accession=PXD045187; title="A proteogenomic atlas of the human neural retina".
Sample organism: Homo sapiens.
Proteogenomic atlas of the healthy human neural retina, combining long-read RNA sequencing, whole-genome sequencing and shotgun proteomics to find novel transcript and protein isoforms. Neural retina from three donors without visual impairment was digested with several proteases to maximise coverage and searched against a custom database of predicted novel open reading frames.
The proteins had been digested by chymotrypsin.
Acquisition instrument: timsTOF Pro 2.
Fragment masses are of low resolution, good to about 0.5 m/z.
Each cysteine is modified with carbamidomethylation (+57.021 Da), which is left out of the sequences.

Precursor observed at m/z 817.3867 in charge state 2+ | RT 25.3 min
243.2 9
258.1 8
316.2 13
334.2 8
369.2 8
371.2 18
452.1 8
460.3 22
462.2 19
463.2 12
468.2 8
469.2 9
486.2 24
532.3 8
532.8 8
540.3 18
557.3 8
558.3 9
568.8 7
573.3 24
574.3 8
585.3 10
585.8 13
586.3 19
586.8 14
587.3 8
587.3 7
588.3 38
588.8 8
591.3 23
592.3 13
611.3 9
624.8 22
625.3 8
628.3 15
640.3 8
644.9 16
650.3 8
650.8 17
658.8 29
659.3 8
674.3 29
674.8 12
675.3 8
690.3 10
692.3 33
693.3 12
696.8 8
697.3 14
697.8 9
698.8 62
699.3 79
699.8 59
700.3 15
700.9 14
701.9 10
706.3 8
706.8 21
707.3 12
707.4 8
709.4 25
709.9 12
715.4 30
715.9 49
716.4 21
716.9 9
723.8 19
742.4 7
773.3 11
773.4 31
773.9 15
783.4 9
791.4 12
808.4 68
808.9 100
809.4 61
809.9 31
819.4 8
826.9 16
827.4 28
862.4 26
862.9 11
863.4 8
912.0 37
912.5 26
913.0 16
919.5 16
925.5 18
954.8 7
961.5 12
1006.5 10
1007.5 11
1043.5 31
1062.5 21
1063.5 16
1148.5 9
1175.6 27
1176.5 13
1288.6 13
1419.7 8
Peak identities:
y2 +EW 334.2
y3 +Q 462.2
y4 +E 591.3
y5 +T 692.3
y6 +V 791.4
y7 +K 919.5
y7 2+ 460.3
y8 +S 1006.5
y10 +AA 1148.5
b2 +QE 258.1
b3 +L 371.2
b4 +D 486.2
b5 +A 557.3
b6 +A 628.3
b7 +S 715.4
b10 +KVT 1043.5
y2-H2O 316.2
y5-H2O 674.3
y6-H2O 773.4
b4-H2O 468.2
b4-NH3 469.2
b5-NH3 540.3
b6-NH3 611.3
b7-H2O 697.3
b9-NH3 925.5
precursor-H2O 2+ 808.4
y5 13C 693.3
Hits:
  QELDAASKVTEQEW | 99%
Monoisotopic mass: 1632.7631 Da; Precursor error: -2.6 ppm; Bonds covered: 11 of 13; Protein match: Clathrin light chain B (CLTB, P09497); Location: 115-128; Organism: Homo sapiens